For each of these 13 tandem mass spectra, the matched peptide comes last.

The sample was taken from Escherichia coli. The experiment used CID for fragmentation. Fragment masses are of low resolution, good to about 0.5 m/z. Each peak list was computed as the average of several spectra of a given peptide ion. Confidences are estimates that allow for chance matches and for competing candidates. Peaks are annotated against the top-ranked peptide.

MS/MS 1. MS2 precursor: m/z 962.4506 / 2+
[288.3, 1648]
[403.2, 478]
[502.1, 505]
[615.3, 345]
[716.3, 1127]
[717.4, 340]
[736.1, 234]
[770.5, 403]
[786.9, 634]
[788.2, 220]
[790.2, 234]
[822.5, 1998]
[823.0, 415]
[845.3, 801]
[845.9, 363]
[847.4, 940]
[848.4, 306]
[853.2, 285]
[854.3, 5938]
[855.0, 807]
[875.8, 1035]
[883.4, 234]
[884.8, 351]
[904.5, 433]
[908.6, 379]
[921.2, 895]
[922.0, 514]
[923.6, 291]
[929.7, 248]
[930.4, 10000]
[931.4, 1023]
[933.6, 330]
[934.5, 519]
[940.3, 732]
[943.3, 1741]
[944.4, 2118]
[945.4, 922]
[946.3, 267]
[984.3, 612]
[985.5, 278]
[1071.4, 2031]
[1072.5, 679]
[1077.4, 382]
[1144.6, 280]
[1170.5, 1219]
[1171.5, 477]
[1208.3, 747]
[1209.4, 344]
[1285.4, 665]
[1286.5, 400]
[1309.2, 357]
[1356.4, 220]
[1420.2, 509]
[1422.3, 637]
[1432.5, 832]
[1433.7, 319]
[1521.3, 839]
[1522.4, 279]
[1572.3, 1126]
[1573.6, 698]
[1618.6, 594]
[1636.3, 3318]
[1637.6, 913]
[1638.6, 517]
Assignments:
- 288.3: y2 +LR
- 403.2: y3 +D
- 502.1: y4 +V
- 615.3: y5 +I
- 716.3: y6 +T
- 847.4: y7 +M
- 984.3: y8 +H
- 1071.4: y9 +S
- 1170.5: y10 +V
- 1285.4: y11 +D
- 1432.5: y12 +F
- 790.2: y13 2+ +M(ox)
- 854.3: y15 2+ +AG
- 853.2: b8
- 940.3: b9 +S
- 1077.4: b10 +H
- 1208.3: b11 +M
- 1309.2: b12 +T
- 1422.3: b13 +I
- 1521.3: b14 +V
- 875.8: b16 2+ +DL
- 845.3: y15-H2O 2+
- 736.1: b7-H2O
- 1636.3: y14 or b15
- 717.4: y6 iso1
- 848.4: y7 iso1
- 1072.5: y9 iso1
- 1171.5: y10 iso1
- 1209.4: b11 iso1
- 1286.5: y11 iso1
- 1433.7: y12 iso1
- 1522.4: b14 iso1
Sequence: TDAGM(ox)FDVSHMTIVDLR
ID confidence: very high

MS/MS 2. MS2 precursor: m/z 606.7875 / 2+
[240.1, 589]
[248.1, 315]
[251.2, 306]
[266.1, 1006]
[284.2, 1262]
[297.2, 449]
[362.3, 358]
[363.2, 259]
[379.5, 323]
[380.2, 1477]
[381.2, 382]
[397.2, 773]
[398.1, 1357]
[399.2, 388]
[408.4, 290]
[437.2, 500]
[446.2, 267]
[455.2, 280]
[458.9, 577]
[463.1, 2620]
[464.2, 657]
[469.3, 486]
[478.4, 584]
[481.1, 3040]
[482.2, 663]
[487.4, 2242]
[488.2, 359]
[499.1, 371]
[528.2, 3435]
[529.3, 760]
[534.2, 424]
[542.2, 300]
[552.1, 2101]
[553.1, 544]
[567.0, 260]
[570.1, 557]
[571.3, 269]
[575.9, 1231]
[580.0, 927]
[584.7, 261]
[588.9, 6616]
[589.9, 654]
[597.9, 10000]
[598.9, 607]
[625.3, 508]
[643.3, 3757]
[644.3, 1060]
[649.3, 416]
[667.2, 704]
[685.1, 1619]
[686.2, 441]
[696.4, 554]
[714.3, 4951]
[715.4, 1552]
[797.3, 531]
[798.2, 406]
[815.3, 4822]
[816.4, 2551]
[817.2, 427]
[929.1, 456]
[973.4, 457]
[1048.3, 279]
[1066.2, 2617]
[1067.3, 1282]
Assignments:
- 284.2: y2 +HK
- 397.2: y3 +I
- 528.2: y4 +M
- 643.3: y5 +D
- 714.3: y6 +A
- 815.3: y7 +T
- 973.4: y9 +GT
- 487.4: y9 2+
- 240.1: b2 +Q(pyro)Q
- 297.2: b3 +G
- 398.1: b4 +T
- 499.1: b5 +T
- 570.1: b6 +A
- 685.1: b7 +D
- 266.1: y2-H2O
- 625.3: y5-H2O
- 797.3: y7-H2O
- 481.1: b5-H2O
- 552.1: b6-H2O
- 667.2: b7-H2O
- 1048.3: b10-H2O
- 380.2: y3-NH3 or b4-H2O
- 597.9: precursor-H2O 2+
- 399.2: b4 iso1
- 529.3: y4 iso1
- 644.3: y5 iso1
- 686.2: b7 iso1
- 715.4: y6 iso1
- 816.4: y7 iso1
Sequence: Q(pyro)QGTTADMIHK
ID confidence: very high

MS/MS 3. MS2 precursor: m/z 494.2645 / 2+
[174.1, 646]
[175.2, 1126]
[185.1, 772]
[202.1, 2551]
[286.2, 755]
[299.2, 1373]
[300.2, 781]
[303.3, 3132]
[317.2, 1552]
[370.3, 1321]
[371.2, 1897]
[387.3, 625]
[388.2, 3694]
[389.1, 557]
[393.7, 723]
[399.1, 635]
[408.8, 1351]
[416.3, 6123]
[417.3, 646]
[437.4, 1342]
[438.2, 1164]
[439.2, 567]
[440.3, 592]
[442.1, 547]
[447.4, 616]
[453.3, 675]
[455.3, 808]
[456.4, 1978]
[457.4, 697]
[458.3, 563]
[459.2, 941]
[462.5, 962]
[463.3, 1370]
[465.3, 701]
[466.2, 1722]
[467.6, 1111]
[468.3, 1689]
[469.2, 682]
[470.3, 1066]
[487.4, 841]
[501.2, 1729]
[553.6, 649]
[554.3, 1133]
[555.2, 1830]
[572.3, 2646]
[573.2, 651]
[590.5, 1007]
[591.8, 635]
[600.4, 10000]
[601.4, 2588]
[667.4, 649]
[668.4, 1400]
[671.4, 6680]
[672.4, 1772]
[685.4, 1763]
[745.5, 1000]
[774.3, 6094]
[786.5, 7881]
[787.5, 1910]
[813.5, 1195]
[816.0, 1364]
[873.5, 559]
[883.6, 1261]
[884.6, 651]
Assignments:
- 175.2: y1 +R
- 303.3: y2 +Q
- 416.3: y3 +L
- 487.4: y4 +A
- 600.4: y5 +L
- 671.4: y6 +A
- 786.5: y7 +D
- 393.7: y7 2+
- 873.5: y8 +S
- 437.4: y8 2+
- 202.1: b2 +NS
- 317.2: b3 +D
- 388.2: b4 +A
- 501.2: b5 +L
- 572.3: b6 +A
- 685.4: b7 +L
- 813.5: b8 +Q
- 286.2: y2-NH3
- 470.3: y4-NH3
- 185.1: b2-NH3
- 299.2: b3-H2O
- 371.2: b4-NH3
- 554.3: b6-H2O
- 555.2: b6-NH3
- 667.4: b7-H2O
- 668.4: b7-NH3
- 174.1: a2
- 389.1: b4 iso1
- 417.3: y3 iso1
- 573.2: b6 iso1
- 601.4: y5 iso1
- 672.4: y6 iso1
- 787.5: y7 iso1
Sequence: NSDALALQR
ID confidence: very high

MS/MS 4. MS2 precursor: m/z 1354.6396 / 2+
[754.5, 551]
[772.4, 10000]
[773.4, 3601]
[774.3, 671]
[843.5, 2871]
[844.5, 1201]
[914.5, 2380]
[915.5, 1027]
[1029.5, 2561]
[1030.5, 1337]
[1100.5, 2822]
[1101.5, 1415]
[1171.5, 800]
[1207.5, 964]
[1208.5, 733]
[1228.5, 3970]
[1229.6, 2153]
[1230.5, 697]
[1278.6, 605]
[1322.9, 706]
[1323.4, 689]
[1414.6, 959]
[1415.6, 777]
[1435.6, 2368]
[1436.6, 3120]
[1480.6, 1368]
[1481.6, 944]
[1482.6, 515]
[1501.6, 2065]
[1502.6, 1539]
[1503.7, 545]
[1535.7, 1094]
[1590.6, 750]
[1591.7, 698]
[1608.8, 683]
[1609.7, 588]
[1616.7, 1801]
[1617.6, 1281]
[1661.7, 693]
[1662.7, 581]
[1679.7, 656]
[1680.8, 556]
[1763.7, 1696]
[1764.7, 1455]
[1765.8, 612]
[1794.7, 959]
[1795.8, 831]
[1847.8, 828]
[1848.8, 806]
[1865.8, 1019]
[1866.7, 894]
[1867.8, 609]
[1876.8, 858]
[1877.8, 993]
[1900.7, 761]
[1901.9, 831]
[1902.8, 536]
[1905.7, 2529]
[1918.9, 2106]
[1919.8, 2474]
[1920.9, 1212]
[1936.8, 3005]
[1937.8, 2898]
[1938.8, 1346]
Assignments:
- 772.4: y7
- 843.5: y8 +A
- 914.5: y9 +A
- 1029.5: y10 +D
- 1100.5: y11 +A
- 1171.5: y12 +A
- 1228.5: y13 +G
- 1414.6: y15 +AD
- 1501.6: y16 +S
- 1616.7: y17 +D
- 1763.7: y18 +F
- 1876.8: y19 +I
- 1207.5: b11
- 1480.6: b14 +SAD
- 1608.8: b16 +GA
- 1679.7: b17 +A
- 1794.7: b18 +D
- 1865.8: b19 +A
- 1936.8: b20 +A
- 754.5: y7-H2O
- 1590.6: b16-H2O
- 1661.7: b17-H2O
- 1847.8: b19-H2O
- 1918.9: b20-H2O
- 773.4: y7 iso1
- 844.5: y8 iso1
- 915.5: y9 iso1
- 1030.5: y10 iso1
- 1101.5: y11 iso1
- 1208.5: b11 iso1
- 1229.6: y13 iso1
- 1415.6: y15 iso1
- 1481.6: b14 iso1
- 1502.6: y16 iso1
- 1609.7: b16 iso1
- 1617.6: y17 iso1
- 1680.8: b17 iso1
- 1764.7: y18 iso1
- 1795.8: b18 iso1
- 1866.7: b19 iso1
- 1877.8: y19 iso1
- 1937.8: b20 iso1
Sequence: TQTGALIM(ox)IFDSADGAADAAPAQAEEK
ID confidence: high

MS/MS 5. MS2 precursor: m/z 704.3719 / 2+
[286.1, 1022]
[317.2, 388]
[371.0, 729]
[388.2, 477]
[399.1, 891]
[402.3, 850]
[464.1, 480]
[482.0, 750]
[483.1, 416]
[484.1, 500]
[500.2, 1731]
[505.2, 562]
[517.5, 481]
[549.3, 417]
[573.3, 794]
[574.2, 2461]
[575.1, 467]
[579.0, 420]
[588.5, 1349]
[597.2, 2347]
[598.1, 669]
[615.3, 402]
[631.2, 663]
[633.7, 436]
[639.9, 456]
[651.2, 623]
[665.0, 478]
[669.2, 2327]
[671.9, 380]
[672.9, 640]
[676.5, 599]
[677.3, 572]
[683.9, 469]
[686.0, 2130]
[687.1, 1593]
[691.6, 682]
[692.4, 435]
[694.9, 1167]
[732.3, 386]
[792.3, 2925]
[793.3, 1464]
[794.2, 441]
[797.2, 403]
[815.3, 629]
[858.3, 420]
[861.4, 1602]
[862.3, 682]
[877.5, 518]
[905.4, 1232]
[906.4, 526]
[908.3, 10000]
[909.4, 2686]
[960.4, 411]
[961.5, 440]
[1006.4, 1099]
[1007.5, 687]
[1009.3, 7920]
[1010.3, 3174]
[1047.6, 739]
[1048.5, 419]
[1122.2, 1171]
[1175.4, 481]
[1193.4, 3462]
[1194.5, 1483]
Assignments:
- 317.2: y3 +VAK
- 908.3: y8
- 1009.3: y9 +T
- 505.2: y9 2+
- 1193.4: y11 +AI
- 286.1: b3 +TIA
- 399.1: b4 +I
- 500.2: b5 +T
- 597.2: b6 +P
- 1175.4: y11-H2O
- 598.1: b6 iso1
- 909.4: y8 iso1
- 1010.3: y9 iso1
- 1194.5: y11 iso1
Sequence: TIAITPDYSEVAK
ID confidence: very high

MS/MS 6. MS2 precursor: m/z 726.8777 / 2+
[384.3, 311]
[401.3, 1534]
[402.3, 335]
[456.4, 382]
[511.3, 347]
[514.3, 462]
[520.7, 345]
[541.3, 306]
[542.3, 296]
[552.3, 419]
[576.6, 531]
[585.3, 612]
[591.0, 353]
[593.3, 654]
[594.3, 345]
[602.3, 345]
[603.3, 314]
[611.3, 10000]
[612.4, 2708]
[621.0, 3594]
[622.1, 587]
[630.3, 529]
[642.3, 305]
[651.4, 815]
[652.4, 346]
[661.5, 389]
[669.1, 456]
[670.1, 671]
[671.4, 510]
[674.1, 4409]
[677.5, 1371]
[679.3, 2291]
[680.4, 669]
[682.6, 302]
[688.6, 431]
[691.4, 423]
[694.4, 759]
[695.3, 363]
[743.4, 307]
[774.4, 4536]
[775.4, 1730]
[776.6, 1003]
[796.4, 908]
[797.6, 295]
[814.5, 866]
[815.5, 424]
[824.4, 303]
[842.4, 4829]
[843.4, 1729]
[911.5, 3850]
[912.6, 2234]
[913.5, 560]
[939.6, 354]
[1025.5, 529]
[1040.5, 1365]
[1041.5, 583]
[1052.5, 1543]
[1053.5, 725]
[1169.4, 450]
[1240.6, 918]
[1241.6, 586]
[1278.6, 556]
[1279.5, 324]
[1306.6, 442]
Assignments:
- 401.3: y3 +PER
- 611.3: y5 +PL
- 774.4: y6 +Y
- 911.5: y7 +H
- 1040.5: y8 +E
- 520.7: y8 2+
- 585.3: y9 2+ +E
- 1240.6: y10 +A
- 621.0: y10 2+
- 677.5: y11 2+ +L
- 542.3: b5
- 679.3: b6 +H
- 842.4: b7 +Y
- 1052.5: b9 +PL
- 1278.6: b11 +PE
- 593.3: y5-H2O
- 824.4: b7-H2O
- 651.4: a6
- 402.3: y3 iso1
- 612.4: y5 iso1
- 680.4: b6 iso1
- 775.4: y6 iso1
- 843.4: b7 iso1
- 912.6: y7 iso1
- 1041.5: y8 iso1
- 1053.5: b9 iso1
- 1241.6: y10 iso1
- 1279.5: b11 iso1
Sequence: VLAEEHYPLPER
ID confidence: very high

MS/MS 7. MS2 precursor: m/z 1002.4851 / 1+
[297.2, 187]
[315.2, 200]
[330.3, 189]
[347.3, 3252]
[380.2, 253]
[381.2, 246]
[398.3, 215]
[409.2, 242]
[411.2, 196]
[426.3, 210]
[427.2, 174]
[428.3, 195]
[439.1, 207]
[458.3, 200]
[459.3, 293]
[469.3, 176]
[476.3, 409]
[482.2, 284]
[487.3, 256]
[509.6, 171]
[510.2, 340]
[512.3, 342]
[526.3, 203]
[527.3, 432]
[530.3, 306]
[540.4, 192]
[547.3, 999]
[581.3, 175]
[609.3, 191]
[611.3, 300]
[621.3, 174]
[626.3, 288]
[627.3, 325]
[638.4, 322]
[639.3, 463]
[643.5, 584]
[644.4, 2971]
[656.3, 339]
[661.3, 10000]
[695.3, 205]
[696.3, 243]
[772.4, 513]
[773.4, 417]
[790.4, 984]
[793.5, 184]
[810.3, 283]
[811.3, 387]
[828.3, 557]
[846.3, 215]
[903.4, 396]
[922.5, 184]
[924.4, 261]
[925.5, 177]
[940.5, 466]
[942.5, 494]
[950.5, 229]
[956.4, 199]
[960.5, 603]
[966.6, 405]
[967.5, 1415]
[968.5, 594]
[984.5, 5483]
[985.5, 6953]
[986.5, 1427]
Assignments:
- 347.3: y3 +GDR
- 547.3: y5 +AE
- 661.3: y6 +N
- 790.4: y7 +E
- 984.5: precursor-H2O
- 985.5: precursor-NH3
Sequence: VLENAEGDR
ID confidence: very high

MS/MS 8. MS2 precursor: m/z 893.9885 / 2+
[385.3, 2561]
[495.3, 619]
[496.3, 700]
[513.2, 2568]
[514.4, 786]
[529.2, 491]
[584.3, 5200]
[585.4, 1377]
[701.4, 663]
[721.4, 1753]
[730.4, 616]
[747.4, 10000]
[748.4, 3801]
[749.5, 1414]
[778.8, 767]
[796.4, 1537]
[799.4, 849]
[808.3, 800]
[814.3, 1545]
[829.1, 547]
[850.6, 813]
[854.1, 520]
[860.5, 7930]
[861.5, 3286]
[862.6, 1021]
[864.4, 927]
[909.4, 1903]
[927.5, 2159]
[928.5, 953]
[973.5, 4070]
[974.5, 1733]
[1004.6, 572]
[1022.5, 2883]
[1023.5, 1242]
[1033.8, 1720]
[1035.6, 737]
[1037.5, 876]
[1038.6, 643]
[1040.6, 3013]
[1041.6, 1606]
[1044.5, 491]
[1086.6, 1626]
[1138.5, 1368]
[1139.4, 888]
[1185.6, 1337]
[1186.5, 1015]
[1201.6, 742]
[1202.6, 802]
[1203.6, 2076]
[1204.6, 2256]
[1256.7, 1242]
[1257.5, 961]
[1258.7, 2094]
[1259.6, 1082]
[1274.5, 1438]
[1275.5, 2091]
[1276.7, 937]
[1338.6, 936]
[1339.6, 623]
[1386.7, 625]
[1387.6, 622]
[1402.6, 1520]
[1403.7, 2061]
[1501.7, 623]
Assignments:
- 385.3: y3 +PIR
- 513.2: y4 +Q
- 584.3: y5 +A
- 747.4: y6 +Y
- 860.5: y7 +L
- 973.5: y8 +L
- 1086.6: y9 +L
- 1201.6: y10 +D
- 1258.7: y11 +G
- 1386.7: y12 +Q
- 1501.7: y13 +D
- 529.2: b5
- 701.4: b7 +GD
- 814.3: b8 +L
- 927.5: b9 +L
- 1040.6: b10 +L
- 1203.6: b11 +Y
- 1274.5: b12 +A
- 1402.6: b13 +Q
- 495.3: y4-H2O
- 496.3: y4-NH3
- 730.4: y6-NH3
- 796.4: b8-H2O
- 909.4: b9-H2O
- 1022.5: b10-H2O
- 1185.6: b11-H2O
- 1256.7: b12-H2O
- 585.4: y5 iso1
- 748.4: y6 iso1
- 861.5: y7 iso1
- 928.5: b9 iso1
- 974.5: y8 iso1
- 1041.6: b10 iso1
- 1186.5: b11-H2O iso1
- 1257.5: b12-H2O iso1
- 1259.6: y11 iso1
- 1387.6: y12 iso1
Sequence: TALDQGDLLLYAQPIR
ID confidence: very high

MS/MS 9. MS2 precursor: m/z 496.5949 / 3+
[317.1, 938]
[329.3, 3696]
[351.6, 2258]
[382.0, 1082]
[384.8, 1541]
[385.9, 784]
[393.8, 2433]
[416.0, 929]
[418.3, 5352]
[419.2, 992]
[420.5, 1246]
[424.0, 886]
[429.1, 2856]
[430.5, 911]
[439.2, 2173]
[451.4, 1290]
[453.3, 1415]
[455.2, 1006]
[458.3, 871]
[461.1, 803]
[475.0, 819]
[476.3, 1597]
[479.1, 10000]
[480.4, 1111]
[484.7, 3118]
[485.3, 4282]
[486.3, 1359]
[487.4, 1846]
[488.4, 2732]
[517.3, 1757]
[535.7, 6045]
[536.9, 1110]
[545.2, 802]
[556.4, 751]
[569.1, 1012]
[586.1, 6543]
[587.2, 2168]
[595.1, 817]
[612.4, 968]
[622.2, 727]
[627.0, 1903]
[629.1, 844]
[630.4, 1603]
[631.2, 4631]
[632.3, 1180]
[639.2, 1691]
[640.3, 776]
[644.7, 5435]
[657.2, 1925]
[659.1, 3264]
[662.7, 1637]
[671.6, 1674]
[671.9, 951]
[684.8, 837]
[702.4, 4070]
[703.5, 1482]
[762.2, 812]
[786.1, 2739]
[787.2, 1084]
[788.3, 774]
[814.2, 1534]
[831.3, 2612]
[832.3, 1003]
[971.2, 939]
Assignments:
- 317.1: y3 +VAK
- 418.3: y4 +T
- 517.3: y5 +V
- 631.2: y6 +N
- 702.4: y7 +A
- 351.6: y7 2+
- 831.3: y8 +E
- 657.2: b6
- 786.1: b7 +E
- 393.8: b7 2+
- 971.2: b9 +AN
- 535.7: b10 2+ +V
- 439.2: b4-H2O
- 569.1: b5-NH3
- 639.2: b6-H2O
- 429.1: b8 2+ or a4
- 586.1: b5 or b11 2+
- 419.2: y4 iso1
- 632.3: y6 iso1
- 640.3: b6-H2O iso1
- 703.5: y7 iso1
- 787.2: b7 iso1
- 832.3: y8 iso1
Sequence: TQLNEAEANVTVAK
ID confidence: very high

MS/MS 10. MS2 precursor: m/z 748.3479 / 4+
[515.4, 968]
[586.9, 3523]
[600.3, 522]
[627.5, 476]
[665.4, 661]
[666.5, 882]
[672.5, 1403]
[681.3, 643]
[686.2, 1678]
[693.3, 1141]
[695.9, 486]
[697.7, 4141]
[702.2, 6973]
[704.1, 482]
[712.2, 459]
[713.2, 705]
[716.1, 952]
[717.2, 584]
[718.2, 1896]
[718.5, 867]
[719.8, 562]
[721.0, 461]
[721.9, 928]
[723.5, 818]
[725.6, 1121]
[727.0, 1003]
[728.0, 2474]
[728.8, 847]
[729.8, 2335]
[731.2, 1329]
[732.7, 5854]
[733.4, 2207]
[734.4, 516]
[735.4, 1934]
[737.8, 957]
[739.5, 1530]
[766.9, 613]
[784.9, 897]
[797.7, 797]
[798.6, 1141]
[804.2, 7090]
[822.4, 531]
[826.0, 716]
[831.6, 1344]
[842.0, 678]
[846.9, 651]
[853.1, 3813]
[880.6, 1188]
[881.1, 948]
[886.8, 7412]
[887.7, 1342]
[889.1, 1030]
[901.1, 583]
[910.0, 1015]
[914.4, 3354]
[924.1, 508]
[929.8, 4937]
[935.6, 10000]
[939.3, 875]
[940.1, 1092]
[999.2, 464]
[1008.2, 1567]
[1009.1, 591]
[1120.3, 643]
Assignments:
- 515.4: y5
- 586.9: y10 2+
- 766.9: y14 2+
- 831.6: y15 2+ +E
- 889.1: y16 2+ +D
- 1008.2: y18 2+ +HT
- 672.5: y18 3+
- 718.2: y19 3+ +H
- 1120.3: y20 2+ +S
- 784.9: y21 3+ +I
- 886.8: y24 3+ +TFG
- 935.6: y25 3+ +M(ox)
- 665.4: b12 2+
- 729.8: b13 2+ +E
- 910.0: b17 2+
Sequence: SVM(ox)TFGISHHTDETGSDAWREDGLVAR
ID confidence: very high

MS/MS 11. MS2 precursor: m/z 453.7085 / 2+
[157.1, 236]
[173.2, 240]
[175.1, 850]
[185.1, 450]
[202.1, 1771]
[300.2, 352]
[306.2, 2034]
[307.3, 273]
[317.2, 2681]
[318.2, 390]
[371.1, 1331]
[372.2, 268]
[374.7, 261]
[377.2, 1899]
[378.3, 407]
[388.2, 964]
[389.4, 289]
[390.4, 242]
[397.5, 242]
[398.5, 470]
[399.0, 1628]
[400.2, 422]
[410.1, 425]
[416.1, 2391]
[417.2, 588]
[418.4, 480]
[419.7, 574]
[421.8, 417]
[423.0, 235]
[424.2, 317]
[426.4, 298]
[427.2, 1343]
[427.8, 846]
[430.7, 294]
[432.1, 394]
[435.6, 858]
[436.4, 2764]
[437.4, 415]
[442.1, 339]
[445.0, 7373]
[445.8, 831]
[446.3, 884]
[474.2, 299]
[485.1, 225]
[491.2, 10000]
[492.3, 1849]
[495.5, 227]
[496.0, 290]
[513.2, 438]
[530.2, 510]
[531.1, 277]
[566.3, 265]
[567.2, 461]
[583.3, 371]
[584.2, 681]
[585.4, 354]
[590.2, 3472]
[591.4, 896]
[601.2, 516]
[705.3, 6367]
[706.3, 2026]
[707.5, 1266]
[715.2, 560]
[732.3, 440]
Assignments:
- 175.1: y1 +R
- 306.2: y2 +M
- 377.2: y3 +A
- 491.2: y4 +N
- 590.2: y5 +V
- 705.3: y6 +D
- 202.1: b2 +SN
- 317.2: b3 +D
- 416.1: b4 +V
- 530.2: b5 +N
- 601.2: b6 +A
- 732.3: b7 +M
- 157.1: y1-H2O
- 474.2: y4-NH3
- 185.1: b2-NH3
- 513.2: b5-NH3
- 583.3: b6-H2O
- 584.2: b6-NH3
- 715.2: b7-NH3
- 388.2: a4
- 445.0: precursor-H2O 2+
- 378.3: y3 iso1
- 417.2: b4 iso1
- 492.3: y4 iso1
- 706.3: y6 iso1
Sequence: SNDVNAMR
ID confidence: very high

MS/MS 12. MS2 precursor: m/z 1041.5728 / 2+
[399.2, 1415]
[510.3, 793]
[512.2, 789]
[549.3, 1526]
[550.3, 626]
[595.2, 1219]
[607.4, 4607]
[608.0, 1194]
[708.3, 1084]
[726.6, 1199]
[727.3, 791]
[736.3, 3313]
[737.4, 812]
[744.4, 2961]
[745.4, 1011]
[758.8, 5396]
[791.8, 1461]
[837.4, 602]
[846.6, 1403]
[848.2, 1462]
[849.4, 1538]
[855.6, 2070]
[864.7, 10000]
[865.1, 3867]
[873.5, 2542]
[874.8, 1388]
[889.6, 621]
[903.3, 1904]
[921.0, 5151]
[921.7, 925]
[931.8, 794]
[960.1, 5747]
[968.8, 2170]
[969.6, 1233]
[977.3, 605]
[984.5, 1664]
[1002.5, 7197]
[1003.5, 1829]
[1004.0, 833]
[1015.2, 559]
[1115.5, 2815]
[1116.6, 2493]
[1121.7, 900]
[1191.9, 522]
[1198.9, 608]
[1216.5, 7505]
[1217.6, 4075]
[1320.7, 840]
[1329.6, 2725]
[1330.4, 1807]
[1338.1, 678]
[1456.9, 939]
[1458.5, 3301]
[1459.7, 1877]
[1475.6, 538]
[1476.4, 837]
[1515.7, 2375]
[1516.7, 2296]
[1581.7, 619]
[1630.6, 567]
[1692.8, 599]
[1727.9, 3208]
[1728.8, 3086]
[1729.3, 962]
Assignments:
- 510.3: y4
- 607.4: y5 +P
- 744.4: y6 +H
- 873.5: y7 +E
- 1002.5: y8 +E
- 1115.5: y9 +I
- 1216.5: y10 +T
- 1329.6: y11 +L
- 1515.7: y12 +W
- 758.8: y12 2+
- 1630.6: y13 +D
- 1727.9: y14 +P
- 864.7: y14 2+
- 921.0: y15 2+ +L
- 977.3: y16 2+ +I
- 1475.6: b12
- 727.3: y6-NH3
- 984.5: y8-H2O
- 549.3: b5-H2O
- 736.3: b6-NH3
- 849.4: b7-NH3
- 1320.7: b11-H2O
- 1692.8: b14-NH3
- 737.4: b6-NH3 iso1
- 745.4: y6 iso1
- 1003.5: y8 iso1
- 1116.6: y9 iso1
- 1217.6: y10 iso1
- 1330.4: y11 iso1
- 1516.7: y12 iso1
- 1728.8: y14 iso1
Sequence: QILPDWLTIEEHPHLLK
ID confidence: very high

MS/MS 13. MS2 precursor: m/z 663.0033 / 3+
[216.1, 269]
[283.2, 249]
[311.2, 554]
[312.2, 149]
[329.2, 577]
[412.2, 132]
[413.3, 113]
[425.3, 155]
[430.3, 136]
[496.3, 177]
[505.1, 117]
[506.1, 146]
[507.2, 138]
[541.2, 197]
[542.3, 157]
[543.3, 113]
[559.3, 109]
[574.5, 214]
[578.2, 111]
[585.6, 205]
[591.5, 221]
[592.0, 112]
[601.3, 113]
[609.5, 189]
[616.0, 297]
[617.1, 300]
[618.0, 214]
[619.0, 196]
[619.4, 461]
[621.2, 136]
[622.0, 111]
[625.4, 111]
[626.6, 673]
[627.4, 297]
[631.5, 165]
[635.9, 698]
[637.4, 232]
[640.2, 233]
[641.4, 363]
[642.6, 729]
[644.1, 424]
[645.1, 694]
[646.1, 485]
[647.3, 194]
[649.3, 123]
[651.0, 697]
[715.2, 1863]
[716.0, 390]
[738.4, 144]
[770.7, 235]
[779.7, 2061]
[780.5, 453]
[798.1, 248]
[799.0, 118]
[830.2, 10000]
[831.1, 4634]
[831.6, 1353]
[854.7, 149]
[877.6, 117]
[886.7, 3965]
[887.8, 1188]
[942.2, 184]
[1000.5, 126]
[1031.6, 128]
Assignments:
- 574.5: y9 2+
- 715.2: y12 2+ +LPA
- 779.7: y13 2+ +E
- 830.2: y14 2+ +T
- 886.7: y15 2+ +I
- 216.1: b2 +NT
- 329.2: b3 +I
- 311.2: b3-H2O
Sequence: NTITELPAM(ox)FDELAHIR
ID confidence: very high